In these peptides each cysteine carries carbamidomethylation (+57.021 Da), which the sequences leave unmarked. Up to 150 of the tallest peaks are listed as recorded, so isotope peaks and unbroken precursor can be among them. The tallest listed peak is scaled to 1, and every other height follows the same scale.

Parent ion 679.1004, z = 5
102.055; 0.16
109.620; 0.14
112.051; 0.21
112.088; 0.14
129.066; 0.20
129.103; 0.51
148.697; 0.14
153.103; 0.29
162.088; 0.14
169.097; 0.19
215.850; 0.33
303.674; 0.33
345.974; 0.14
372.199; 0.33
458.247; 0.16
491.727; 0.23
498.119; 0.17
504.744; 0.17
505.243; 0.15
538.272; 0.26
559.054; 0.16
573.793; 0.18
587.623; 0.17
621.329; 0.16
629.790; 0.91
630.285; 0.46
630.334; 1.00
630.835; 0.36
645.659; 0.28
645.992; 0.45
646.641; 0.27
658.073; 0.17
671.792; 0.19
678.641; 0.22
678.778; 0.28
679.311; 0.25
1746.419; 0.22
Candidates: no reliable match
Neutral mass: 3390.466 Da

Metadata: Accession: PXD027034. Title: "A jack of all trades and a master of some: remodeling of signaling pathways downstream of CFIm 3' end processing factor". This sample is of Homo sapiens origin. Sample conditions: material: cultured cells (cell line). Instrument: Q Exactive HF.